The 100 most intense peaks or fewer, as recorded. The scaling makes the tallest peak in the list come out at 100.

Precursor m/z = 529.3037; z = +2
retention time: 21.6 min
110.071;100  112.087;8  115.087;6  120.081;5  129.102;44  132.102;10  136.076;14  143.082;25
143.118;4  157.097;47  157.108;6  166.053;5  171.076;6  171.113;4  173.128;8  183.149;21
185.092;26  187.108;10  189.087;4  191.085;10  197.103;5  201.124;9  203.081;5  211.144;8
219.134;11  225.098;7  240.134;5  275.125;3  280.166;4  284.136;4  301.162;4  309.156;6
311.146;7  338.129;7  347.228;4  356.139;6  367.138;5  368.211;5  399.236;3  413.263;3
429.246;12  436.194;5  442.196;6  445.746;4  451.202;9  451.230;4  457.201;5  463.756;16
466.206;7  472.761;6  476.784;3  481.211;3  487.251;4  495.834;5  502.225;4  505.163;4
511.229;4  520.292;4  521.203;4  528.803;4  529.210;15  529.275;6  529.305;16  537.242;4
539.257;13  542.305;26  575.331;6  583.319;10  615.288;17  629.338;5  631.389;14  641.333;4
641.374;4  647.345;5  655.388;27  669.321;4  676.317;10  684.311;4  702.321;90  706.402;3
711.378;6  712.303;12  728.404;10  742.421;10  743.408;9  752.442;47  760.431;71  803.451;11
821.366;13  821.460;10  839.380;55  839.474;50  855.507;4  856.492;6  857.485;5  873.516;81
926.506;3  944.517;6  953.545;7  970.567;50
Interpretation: SPIERQKSL
Probability: 99%
Elemental formula: C45H80N14O15; Monoisotopic mass: 1056.5928 Da; Error: +0.1 ppm; Backbone bonds with an ion: 8 of 8; Source protein: WD repeat- and FYVE domain-containing protein 4 (WDFY4, Q6ZS81); Organism: Homo sapiens
Fragment annotation: immonium R-NH3 112.087, y1+ 132.102, a2+ 157.097, b2+ 185.092, y2-H2O+ 201.124, y2+ 219.134, b3-H2O+ 280.166, y3+ 347.228, IER internal 399.236, RQK internal 413.263, b8++ 463.756, y8-H2O++ 476.784, p++ 529.305, ERQK internal 542.305, b5+ 583.319, y5+ 631.389, b6+ 711.378, y6-H2O+ 742.421, y6-NH3+ 743.408, PIERQK internal 752.442, y6+ 760.431, b7-H2O+ 821.460, b7+ 839.474, y7-H2O+ 855.507, y7-NH3+ 856.492, y7+ 873.516, b8+ 926.506, y8-NH3+ 953.545, y8+ 970.567

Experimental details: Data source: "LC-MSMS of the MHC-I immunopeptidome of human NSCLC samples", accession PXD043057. The sample material stems from Homo sapiens. Sample conditions: material: lung tumor tissue; clinical group: non-small cell lung carcinoma; extract: MHC class I immunoprecipitation (W6/32), eluted peptides. The samples were not digested with a protease. Instrument for these spectra: orbitrap.